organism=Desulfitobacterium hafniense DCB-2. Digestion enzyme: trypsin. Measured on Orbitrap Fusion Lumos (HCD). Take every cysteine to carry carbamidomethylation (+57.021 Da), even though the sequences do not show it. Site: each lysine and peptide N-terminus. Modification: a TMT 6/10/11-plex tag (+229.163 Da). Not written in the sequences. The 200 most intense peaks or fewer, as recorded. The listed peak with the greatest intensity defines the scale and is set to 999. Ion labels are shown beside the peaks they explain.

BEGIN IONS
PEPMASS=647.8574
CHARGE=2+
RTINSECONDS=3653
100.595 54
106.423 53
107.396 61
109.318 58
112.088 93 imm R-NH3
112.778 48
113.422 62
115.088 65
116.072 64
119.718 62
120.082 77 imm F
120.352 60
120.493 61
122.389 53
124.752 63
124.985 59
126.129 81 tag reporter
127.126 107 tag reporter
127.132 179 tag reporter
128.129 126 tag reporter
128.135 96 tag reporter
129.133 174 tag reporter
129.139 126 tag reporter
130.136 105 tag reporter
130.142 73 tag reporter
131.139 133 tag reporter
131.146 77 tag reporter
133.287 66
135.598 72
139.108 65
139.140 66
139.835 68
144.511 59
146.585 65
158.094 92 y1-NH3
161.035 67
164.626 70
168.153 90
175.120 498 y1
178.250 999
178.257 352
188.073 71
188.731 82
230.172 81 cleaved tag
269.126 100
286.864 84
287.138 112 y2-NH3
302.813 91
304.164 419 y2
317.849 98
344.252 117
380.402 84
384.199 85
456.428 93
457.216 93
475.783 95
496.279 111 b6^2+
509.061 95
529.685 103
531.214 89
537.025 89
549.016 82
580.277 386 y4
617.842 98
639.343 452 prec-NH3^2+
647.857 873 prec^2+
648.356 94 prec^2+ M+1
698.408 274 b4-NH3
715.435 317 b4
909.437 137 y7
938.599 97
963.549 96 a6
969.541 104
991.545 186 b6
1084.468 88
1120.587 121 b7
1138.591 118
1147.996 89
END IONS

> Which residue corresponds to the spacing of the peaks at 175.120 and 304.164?
That is a gap of 129.044, so it matches glutamate (E) (residue mass 129.043).

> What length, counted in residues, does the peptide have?
The peptide is 8 residues long.

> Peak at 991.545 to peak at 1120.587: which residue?
Here the gap is 129.042, a match for glutamate (E) with its residue mass of 129.043.

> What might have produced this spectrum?
RTIDFEER, very likely

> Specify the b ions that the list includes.
b4, b6 and b7.

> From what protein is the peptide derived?
Mycofactocin maturase MftC (Dhaf_3352, B8G2M0), residues 240 to 247.

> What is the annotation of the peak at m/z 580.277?
That's y4 at m/z 580.277, in other words the last 4 residues (FEER), charge 1+.

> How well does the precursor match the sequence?
Compared with the calculated m/z (647.8513), the error amounts to +9.4 ppm.